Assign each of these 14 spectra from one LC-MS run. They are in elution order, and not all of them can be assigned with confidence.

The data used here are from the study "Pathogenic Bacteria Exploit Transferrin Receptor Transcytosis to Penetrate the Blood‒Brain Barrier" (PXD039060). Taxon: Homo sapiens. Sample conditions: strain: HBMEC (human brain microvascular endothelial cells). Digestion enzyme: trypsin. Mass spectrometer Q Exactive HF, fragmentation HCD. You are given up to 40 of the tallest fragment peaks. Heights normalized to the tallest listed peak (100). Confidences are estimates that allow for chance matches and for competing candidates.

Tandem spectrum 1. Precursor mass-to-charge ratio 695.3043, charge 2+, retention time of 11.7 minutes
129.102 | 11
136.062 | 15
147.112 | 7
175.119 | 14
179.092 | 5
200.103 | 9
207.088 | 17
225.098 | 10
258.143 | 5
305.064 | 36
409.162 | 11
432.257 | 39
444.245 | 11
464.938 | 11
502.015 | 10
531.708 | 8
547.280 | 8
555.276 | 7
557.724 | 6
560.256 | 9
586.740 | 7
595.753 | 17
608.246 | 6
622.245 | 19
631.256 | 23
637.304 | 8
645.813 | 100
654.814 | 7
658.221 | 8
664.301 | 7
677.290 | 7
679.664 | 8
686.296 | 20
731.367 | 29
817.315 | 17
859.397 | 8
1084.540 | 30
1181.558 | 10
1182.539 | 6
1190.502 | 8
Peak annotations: 147.112 -> y1 | 444.245 -> y4 | 1190.502 -> y11 | 595.753 -> y11++ | 200.103 -> b2 | 817.315 -> b8 | 129.102 -> y1-H2O | 258.143 -> y2-H2O | 555.276 -> y5-H2O | 686.296 -> prec-H2O++
Candidate sequences:
  AQPAQPADEPAEK, carrying a calcium ion in place of two protons (+37.947 Da) at an undetermined site 0.40

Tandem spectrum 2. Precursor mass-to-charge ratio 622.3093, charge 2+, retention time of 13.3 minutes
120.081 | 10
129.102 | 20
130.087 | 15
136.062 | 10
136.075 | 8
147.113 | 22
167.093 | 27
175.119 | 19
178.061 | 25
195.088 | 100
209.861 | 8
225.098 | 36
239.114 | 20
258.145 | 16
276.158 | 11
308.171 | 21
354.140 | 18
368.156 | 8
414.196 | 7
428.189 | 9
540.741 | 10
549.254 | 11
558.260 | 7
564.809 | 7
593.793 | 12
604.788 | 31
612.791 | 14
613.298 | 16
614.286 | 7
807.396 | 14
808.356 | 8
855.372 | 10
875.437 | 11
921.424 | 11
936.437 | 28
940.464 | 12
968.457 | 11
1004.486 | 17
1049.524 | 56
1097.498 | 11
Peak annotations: -
Candidate sequences: no confident match

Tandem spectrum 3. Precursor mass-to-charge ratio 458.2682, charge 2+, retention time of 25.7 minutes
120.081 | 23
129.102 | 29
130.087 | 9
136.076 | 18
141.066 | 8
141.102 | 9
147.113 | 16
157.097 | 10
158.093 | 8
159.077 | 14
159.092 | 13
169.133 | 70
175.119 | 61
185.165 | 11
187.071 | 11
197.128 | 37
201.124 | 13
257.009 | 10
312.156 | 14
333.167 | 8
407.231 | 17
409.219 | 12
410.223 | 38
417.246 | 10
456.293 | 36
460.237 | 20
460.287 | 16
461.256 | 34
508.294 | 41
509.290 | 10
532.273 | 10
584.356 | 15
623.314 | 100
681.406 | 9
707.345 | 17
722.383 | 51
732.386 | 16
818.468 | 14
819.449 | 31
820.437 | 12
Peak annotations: 175.119 -> y1 | 417.246 -> y3 | 532.273 -> y4 | 158.093 -> y1-NH3
Candidate sequences:
  KAALDLER 0.60

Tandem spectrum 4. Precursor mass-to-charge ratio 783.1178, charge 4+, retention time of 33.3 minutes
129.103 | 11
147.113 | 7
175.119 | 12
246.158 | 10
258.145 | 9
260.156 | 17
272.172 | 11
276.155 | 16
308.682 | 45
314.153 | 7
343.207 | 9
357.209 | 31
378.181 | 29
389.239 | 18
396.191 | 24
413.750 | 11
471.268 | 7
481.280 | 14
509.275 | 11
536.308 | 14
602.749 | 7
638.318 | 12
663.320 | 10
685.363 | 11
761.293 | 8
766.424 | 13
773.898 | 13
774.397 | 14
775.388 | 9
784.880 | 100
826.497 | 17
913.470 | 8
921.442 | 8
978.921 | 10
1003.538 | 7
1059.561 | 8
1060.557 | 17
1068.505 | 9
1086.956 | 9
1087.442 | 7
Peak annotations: 175.119 -> y1 | 921.442 -> y8 | 1068.505 -> y9 | 978.921 -> y17++ | 1086.956 -> y19++ | 260.156 -> b5++ | 308.682 -> b6++ | 357.209 -> b7++ | 826.497 -> b8 | 413.750 -> b8++
Candidate sequences:
  PARPPPPIMTDGEDADYTHFTNQQSSTR 0.90
Calculated mass: 3128.4258 Da | Protein match: Coiled-coil domain-containing protein 50 (CCDC50, Q8IVM0) | Order not shown by the fragments: P1-P5, T10-D11, G12-H19, T21-T27

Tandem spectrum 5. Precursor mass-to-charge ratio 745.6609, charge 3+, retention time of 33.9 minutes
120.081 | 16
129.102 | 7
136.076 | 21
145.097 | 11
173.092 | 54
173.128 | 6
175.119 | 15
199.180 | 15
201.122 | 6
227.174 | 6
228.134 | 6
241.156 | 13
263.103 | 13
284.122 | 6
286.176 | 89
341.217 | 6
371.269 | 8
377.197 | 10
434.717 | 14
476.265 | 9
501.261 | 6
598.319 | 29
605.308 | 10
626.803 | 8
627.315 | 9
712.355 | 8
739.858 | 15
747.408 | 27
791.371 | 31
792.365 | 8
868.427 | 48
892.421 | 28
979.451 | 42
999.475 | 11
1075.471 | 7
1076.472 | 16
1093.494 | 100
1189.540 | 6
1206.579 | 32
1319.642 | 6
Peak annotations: 175.119 -> y1 | 627.315 -> y5 | 868.427 -> y8 | 434.717 -> y8++ | 999.475 -> y9 | 626.803 -> y12++ | 739.858 -> y14++ | 263.103 -> b2 | 284.122 -> int(PEG) | 120.081 -> F immonium | 136.076 -> Y immonium
Candidate sequences:
  FDYTDDPEGPVMPGSHSVER 0.90
Calculated mass: 2233.9586 Da | Protein match: Nuclear cap-binding protein subunit 1 (NCBP1, Q09161) | Cleavage: one end was not made by the enzyme | Order not shown by the fragments: F1-D2, Y3-D6, P7-E8, G9-V11, P13-S15, H16-E19

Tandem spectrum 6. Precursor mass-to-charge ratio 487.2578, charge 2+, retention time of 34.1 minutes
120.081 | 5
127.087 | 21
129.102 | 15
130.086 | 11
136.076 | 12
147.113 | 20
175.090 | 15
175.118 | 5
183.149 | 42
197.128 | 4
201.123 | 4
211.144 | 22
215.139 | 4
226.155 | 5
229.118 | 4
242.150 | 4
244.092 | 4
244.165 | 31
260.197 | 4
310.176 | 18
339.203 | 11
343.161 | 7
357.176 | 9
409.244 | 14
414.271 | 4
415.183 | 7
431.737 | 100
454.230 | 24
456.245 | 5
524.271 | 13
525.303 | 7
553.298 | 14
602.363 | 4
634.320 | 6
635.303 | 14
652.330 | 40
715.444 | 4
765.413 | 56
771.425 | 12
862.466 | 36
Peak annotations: 147.113 -> y1 | 244.165 -> y2 | 414.271 -> y4 | 771.425 -> y7 | 129.102 -> y1-H2O | 130.086 -> y1-NH3 | 226.155 -> y2-H2O | 175.090 -> a2
Candidate sequences:
  AMDEIGLPK 0.85
Calculated mass: 972.4950 Da | Protein match: Ras GTPase-activating-like protein IQGAP1 (IQGAP1, P46940) | Cleavage: one end was not made by the enzyme | Order not shown by the fragments: A1-M2, D3-I5, G6-L7

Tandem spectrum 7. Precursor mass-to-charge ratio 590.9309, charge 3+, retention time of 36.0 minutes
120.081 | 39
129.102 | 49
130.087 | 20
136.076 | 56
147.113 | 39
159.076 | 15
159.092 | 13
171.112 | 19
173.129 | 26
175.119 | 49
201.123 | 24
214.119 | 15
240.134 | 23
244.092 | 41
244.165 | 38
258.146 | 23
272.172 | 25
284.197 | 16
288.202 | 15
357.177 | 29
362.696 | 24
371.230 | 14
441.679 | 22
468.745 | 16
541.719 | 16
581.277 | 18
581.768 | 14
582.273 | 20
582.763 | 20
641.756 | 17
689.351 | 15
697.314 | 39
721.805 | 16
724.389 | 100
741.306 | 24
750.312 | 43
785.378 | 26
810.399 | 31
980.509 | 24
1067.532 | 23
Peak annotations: 147.113 -> y1 | 244.165 -> y2 | 689.351 -> y7 | 721.805 -> y14++ | 750.312 -> y15++ | 159.076 -> b2 | 129.102 -> y1-H2O | 130.087 -> y1-NH3 | 741.306 -> y15-H2O++
Candidate sequences:
  ASLGSLEGEAEAEASSPK plus a calcium ion in place of two protons (+37.947 Da), site not determined 0.40

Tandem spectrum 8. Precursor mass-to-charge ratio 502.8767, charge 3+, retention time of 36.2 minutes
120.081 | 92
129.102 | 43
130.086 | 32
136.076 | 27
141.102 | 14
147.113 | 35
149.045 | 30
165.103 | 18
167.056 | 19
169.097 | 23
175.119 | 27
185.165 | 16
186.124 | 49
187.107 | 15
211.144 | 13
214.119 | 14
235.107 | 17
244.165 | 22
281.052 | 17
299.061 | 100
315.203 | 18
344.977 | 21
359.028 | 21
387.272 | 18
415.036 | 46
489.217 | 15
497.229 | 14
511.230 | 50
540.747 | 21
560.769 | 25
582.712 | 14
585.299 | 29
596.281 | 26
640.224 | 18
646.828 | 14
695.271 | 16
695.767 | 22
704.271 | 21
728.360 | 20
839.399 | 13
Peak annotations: 147.113 -> y1 | 704.271 -> y11++ | 129.102 -> y1-H2O | 130.086 -> y1-NH3 | 489.217 -> y4-NH3 | 695.271 -> y11-H2O++ | 695.767 -> y11-NH3++ | 187.107 -> a2 | 120.081 -> F immonium
Candidate sequences:
  VDFTEEEINNMK with a calcium ion in place of two protons (+37.947 Da); the site is not settled 0.40

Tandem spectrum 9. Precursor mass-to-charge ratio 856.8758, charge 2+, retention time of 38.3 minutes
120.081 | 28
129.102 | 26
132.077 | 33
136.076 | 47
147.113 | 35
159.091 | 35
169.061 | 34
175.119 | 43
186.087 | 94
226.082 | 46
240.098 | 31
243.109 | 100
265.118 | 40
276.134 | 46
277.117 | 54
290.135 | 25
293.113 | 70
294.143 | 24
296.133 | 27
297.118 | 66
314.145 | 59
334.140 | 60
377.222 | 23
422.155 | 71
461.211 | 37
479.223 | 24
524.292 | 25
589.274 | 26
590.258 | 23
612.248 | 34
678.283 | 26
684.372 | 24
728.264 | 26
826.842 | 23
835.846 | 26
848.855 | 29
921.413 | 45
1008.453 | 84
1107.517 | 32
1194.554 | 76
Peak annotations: 294.143 -> y2 | 479.223 -> y4 | 921.413 -> y7 | 243.109 -> b2 | 678.283 -> b6 | 276.134 -> y2-H2O | 277.117 -> y2-NH3 | 334.140 -> y3-NH3 | 461.211 -> y4-H2O | 590.258 -> y5-NH3 | 226.082 -> b2-NH3 | 314.145 -> int(QQG) | 120.081 -> F immonium | 136.076 -> Y immonium | 159.091 -> W immonium
Candidate sequences:
  NQSQGYNQWQQGQF 0.90
Calculated mass: 1711.7339 Da | Protein match: Heterogeneous nuclear ribonucleoprotein U (HNRNPU, Q00839) | Cleavage: one end was not made by the enzyme | Order not shown by the fragments: N1-Q2, S3-Y6, Q8-Q10, Q11-G12, Q13-F14

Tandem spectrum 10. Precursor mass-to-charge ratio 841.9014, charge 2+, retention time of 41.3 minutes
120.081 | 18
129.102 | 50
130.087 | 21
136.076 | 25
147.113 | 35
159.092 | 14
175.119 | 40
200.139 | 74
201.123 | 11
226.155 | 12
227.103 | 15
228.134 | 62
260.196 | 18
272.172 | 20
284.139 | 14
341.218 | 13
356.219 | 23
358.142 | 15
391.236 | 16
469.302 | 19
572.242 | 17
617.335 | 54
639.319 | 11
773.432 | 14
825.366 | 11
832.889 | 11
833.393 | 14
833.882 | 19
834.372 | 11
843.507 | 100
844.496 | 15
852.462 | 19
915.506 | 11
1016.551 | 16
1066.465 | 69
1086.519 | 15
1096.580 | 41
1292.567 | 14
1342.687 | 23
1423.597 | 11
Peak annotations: 147.113 -> y1 | 260.196 -> y2 | 391.236 -> y3 | 617.335 -> y5 | 825.366 -> y7 | 228.134 -> b2 | 341.218 -> b3 | 1066.465 -> b10 | 1292.567 -> b12 | 1423.597 -> b13 | 129.102 -> y1-H2O | 130.087 -> y1-NH3 | 200.139 -> a2 | 832.889 -> prec-H2O++ | 833.393 -> prec-NH3++ | 227.103 -> int(PE) | 358.142 -> int(PEM)
Candidate sequences:
  NLLTGETEADPEMIK and a sodium ion in place of a proton (+21.982 Da), position not fixed by the fragments 0.90
Protein match: Putative lipid scramblase CLPTM1 (CLPTM1, O96005)

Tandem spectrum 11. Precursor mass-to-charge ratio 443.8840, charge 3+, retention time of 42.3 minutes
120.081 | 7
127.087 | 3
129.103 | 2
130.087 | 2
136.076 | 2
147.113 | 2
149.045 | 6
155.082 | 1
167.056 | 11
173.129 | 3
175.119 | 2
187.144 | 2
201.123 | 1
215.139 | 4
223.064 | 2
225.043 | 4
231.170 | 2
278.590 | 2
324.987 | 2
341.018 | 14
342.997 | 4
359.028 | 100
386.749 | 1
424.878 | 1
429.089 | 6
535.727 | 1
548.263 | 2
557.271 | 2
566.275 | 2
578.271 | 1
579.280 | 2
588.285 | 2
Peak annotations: -
Candidate sequences: unassigned

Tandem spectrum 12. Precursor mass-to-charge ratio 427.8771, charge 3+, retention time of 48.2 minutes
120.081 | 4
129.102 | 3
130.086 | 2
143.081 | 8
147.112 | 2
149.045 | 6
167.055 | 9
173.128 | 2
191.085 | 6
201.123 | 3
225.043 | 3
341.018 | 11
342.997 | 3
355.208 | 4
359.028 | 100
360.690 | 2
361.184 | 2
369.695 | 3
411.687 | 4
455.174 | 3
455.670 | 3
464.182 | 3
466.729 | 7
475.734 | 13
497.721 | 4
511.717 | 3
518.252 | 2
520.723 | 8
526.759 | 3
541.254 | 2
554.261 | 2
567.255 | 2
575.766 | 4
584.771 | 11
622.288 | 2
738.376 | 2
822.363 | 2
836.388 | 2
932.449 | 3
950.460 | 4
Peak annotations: -
Candidate sequences: no reliable match

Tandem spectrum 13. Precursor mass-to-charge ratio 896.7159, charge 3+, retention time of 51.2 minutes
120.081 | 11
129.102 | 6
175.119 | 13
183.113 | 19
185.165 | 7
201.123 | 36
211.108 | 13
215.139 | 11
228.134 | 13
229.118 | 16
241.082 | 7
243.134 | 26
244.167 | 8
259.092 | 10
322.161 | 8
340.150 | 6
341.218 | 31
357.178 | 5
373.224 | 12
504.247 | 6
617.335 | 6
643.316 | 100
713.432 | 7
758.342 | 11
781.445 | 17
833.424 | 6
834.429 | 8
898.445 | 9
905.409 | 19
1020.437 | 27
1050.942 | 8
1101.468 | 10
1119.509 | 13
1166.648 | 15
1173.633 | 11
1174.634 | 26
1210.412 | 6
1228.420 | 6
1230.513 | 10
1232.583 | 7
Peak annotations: 175.119 -> y1 | 643.316 -> y5 | 322.161 -> y5++ | 758.342 -> y6 | 905.409 -> y7 | 1020.437 -> y8 | 1119.509 -> y9 | 1232.583 -> y10 | 1050.942 -> y17++ | 1101.468 -> y18++ | 1230.513 -> y20++ | 229.118 -> b2 | 1228.420 -> b10 | 211.108 -> b2-H2O | 340.150 -> b3-H2O | 1210.412 -> b10-H2O | 201.123 -> a2 | 215.139 -> int(EL-CO) | 228.134 -> int(QV) | 241.082 -> int(EE-H2O) | 243.134 -> int(EL) | 259.092 -> int(EE) | 357.178 -> int(QVE) | 120.081 -> F immonium
Candidate sequences:
  EVEETDEMDQVELVDFDPNQER and a sodium ion in place of a proton (+21.982 Da), position not fixed by the fragments 0.90
Protein match: DnaJ homolog subfamily A member 1 (DNAJA1, P31689)

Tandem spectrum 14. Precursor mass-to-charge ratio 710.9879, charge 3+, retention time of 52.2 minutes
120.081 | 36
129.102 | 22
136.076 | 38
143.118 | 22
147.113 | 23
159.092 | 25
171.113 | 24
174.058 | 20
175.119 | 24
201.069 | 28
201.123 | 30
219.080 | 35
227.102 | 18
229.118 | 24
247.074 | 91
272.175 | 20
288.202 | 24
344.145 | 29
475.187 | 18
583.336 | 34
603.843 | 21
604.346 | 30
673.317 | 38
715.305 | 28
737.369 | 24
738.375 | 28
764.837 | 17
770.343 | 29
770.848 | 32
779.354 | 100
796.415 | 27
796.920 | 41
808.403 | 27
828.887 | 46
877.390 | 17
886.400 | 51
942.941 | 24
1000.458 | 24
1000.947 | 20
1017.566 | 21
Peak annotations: 147.113 -> y1 | 583.336 -> y4 | 673.317 -> y11++ | 779.354 -> y13++ | 828.887 -> y14++ | 886.400 -> y15++ | 942.941 -> y16++ | 1000.458 -> y17++ | 247.074 -> b2 | 475.187 -> b4 | 129.102 -> y1-H2O | 770.343 -> y13-H2O++ | 770.848 -> y13-NH3++ | 877.390 -> y15-H2O++ | 219.080 -> a2 | 201.123 -> int(DI-CO) | 229.118 -> int(DI) | 344.145 -> int(DID) | 159.092 -> W immonium
Candidate sequences:
  MDIDVPDVEVQGPDWHLK and a calcium ion in place of two protons (+37.947 Da), position not fixed by the fragments 0.40